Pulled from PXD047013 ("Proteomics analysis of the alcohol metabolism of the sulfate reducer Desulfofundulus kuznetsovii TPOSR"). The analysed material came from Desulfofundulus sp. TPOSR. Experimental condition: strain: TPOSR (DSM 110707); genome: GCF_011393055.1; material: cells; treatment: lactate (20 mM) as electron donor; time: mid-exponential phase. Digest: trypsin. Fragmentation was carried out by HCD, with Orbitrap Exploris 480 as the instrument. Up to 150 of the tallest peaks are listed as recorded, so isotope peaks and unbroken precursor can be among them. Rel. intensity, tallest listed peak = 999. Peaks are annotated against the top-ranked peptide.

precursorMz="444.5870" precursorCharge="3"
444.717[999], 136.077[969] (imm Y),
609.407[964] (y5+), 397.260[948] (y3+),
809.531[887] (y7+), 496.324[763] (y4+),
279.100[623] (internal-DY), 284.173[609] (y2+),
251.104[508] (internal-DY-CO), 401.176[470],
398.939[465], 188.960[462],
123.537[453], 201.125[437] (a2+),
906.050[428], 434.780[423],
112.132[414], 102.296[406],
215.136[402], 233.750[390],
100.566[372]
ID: LDYMSILVIHK, probability 99%
Precursor error: +5.5 ppm; Cleavages seen: 5 of 10; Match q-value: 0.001; Protein: Precorrin-2 C20-methyltransferase (SAMN02745219_00953, A0A1M6DKB7); Protein positions: 223-233; Neutral mass: 1330.739 Da; Residues whose order the peaks leave open: L1-M4, S5-I6, H10-K11